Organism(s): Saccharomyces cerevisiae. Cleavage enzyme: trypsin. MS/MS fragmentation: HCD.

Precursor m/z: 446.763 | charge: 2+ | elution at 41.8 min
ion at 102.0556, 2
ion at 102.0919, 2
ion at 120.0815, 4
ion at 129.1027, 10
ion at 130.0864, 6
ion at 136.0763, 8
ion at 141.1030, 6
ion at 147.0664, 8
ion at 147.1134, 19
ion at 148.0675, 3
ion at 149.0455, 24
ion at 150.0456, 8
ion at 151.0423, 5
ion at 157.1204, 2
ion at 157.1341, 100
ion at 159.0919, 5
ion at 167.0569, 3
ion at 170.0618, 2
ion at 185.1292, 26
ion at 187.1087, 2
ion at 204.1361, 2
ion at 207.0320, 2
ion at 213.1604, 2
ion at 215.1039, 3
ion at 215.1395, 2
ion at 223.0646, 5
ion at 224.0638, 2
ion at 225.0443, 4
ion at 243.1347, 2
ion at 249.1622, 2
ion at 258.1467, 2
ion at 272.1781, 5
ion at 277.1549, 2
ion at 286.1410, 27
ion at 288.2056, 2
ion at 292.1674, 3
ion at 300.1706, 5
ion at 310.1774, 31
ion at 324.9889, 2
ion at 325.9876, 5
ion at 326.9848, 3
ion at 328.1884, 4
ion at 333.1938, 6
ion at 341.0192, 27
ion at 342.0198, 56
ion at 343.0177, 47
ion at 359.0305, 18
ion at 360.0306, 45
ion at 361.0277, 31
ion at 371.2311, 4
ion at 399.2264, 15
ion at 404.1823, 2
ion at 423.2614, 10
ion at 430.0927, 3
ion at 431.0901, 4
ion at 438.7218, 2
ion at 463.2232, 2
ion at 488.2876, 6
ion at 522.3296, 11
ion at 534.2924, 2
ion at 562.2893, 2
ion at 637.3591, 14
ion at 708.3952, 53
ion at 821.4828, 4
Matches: {"ALADVLYK": "99%"}
Molecular formula: C42H69N9O12 | Theoretical neutral mass: 891.5066 Da | Explained intensity: 47% | Cleavages seen: 7 of 7 | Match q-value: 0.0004 | From protein: Cytochrome b-c1 complex subunit 2, mitochondrial (QCR2, P07257) | Residues: 104-111 | Residues whose order the peaks leave open: none
Peak identities: 157.1341 (a2); 708.3952 (y6); 310.1774 (y2); 286.1410 (int ADV); 185.1292 (b2); 147.1134 (y1); 399.2264 (int LADV); 637.3591 (y5); 522.3296 (y4); 129.1027 (y1-H2O); 423.2614 (y3); 136.0763 (imm(Y)); 130.0864 (y1-NH3); 821.4828 (y7); 328.1884 (int DVL); 292.1674 (y2-H2O)